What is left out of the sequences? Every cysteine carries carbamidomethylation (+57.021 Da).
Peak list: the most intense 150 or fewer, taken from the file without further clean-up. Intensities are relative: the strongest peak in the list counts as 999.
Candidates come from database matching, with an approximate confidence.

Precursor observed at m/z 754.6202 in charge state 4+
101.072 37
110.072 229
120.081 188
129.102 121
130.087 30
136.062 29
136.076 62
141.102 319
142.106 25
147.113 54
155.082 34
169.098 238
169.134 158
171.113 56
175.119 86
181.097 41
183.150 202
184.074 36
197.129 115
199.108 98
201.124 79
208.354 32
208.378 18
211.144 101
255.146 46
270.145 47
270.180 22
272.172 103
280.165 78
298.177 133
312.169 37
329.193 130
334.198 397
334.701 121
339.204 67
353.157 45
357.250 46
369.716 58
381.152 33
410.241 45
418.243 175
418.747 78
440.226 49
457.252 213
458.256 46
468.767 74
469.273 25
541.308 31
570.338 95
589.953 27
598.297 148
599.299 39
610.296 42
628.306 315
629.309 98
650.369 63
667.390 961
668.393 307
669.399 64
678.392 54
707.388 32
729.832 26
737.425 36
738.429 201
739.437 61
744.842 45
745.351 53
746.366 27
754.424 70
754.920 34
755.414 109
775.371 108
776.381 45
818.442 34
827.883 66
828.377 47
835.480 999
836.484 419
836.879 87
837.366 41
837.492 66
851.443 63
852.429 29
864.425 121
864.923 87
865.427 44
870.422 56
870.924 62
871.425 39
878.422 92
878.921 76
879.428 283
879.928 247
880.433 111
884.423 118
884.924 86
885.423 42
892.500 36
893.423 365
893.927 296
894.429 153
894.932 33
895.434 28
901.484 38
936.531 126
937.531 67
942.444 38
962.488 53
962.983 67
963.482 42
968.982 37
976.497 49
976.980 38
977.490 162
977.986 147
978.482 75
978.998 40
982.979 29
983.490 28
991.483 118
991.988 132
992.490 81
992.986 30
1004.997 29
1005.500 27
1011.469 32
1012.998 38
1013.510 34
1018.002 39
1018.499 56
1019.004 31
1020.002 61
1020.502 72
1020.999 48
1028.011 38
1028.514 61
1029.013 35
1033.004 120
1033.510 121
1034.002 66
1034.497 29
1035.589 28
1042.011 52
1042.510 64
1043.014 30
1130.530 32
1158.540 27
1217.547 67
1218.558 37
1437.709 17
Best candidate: S[+79.9663]SRVTDFPTEDDRPSLPVTPAPIQGPR
ID confidence: 0.45
Also possible: SS[+79.9663]RVTDFPTEDDRPSLPVTPAPIQGPR 0.35; SSRVT[+79.9663]DFPTEDDRPSLPVTPAPIQGPR 0.15
Localization is not certain.
Neutral mass: 3014.452 Da
Fragment annotation for the first candidate:
y(1) 175.119
y(2) 272.172
y(3) 329.193
y(4) 457.252
y(5) 570.338
y(6) 667.390
y(6) 2+ 334.198
y(7) 738.429
y(7) 2+ 369.716
y(8) 835.480
y(8) 2+ 418.243
y(9) 936.531
y(9) 2+ 468.767
y(10) 1035.589
y(2)-NH3 255.146
y(3)-NH3 312.169
y(4)-NH3 440.226
y(6)-NH3 650.369
b(6)-H3PO4 628.306
b(7)-H3PO4 775.371
b(11)-H3PO4 1217.547
b(13)-H3PO4 2+ 744.842
b(15)-H3PO4 2+ 836.879
b(16)-H3PO4 2+ 893.423
b(18)-H3PO4 2+ 991.483
b(19)-H3PO4 2+ 1042.011
internal PA-CO 141.102
internal GP 155.082
internal PA 169.098
internal PV-CO 169.134
internal PT-CO 171.113
internal PT-H2O 181.097
internal LP-CO 183.150
internal PV 197.129
internal PT 199.108
internal VT 201.124
internal LP 211.144
internal TPA 270.145
internal PSL-H2O 280.165
internal PSL 298.177
internal PIQ 339.204
internal APIQ 410.241
Q immonium 101.072
F immonium 120.081
internal PA-CO M+1 142.106
y(6) 2+ M+1 334.701
y(8) 2+ M+1 418.747
y(4) M+1 458.256
y(9) 2+ M+1 469.273
b(6)-H3PO4 M+1 629.309
y(6) M+1 668.393
y(6) M+2 669.399
y(7) M+1 739.437
b(7)-H3PO4 M+1 776.381
y(8) M+1 836.484
y(8) M+2 837.492
b(16)-H3PO4 2+ M+1 893.927
b(16)-H3PO4 2+ M+2 894.429
b(16)-H3PO4 2+ M+3 894.932
y(9) M+1 937.531
b(18)-H3PO4 2+ M+1 991.988
b(18)-H3PO4 2+ M+2 992.490
b(18)-H3PO4 2+ M+3 992.986
b(19)-H3PO4 2+ M+1 1042.510
b(19)-H3PO4 2+ M+2 1043.014
b(11)-H3PO4 M+1 1218.558

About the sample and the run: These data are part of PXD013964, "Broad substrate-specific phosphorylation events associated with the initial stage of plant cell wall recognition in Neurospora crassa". In terms of species, the sample is from Neurospora crassa. Recorded for this sample: strain: FGSC 2489; genotype: wild type; medium: Vogel's salts, pre-grown on 2% sucrose; treatment: D-glucose; dose: 2 mM; time: 2 minute; extract: IMAC phosphopeptide enrichment. Enzyme used for proteolysis: trypsin. The experiment used Q Exactive as its mass spectrometer.